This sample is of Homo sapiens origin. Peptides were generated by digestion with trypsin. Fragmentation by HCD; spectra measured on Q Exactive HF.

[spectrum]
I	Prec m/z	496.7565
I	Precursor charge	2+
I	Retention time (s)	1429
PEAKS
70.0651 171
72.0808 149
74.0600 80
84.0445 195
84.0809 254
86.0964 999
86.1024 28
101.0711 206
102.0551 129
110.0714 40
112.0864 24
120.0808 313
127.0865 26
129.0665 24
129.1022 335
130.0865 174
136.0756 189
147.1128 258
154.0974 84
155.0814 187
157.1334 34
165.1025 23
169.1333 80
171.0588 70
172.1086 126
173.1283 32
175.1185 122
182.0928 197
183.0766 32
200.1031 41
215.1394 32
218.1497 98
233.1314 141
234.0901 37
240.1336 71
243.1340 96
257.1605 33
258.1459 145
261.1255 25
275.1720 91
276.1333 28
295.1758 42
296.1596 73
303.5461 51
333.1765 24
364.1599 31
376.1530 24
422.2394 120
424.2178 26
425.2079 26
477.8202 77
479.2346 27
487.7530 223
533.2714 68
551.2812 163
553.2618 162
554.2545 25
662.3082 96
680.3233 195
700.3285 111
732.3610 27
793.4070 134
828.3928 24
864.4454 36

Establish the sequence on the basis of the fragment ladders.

Precursor m/z = 496.7565, charge = 2+, neutral mass = 991.498 Da.

y ions in order from the C-terminus, measured from water plus a proton (19.018):
y1 147.1128: +128.0950 = K
y2 275.1720: +128.0592 = Q
y3 422.2394: +147.0674 = F
y4 551.2812: +129.0418 = E
y5 680.3233: +129.0421 = E
y6 793.4070: +113.0837 = L/I
y7 864.4454: +71.0384 = A
Between the last y ion and the whole peptide (MH+): 128.06 = Q

QALEEFQK, calculated mass 991.497 Da, is the peptide that was matched. The ladders do not distinguish L from I.

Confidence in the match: 0.99
Fragment ions:
E-H2O immonium	84.0445
K-NH3 immonium	84.0809
L/I immonium	86.0964
a1	101.0711
E immonium	102.0551
F immonium	120.0808
y1-H2O	129.1022
y1-NH3	130.0865
y1	147.1128
a2	172.1086
b2-H2O	182.0928
b2-NH3	183.0766
b2	200.1031
int LE-CO	215.1394
int LE	243.1340
y2-H2O	257.1605
y2-NH3	258.1459
y2	275.1720
int FQ	276.1333
b3-H2O	295.1758
b3-NH3	296.1596
y3	422.2394
b4-H2O	424.2178
p-H2O++	487.7530
y4-H2O	533.2714
y4	551.2812
b5-H2O	553.2618
y5-H2O	662.3082
y5	680.3233
b6-H2O	700.3285
y6	793.4070
b7-H2O	828.3928
y7	864.4454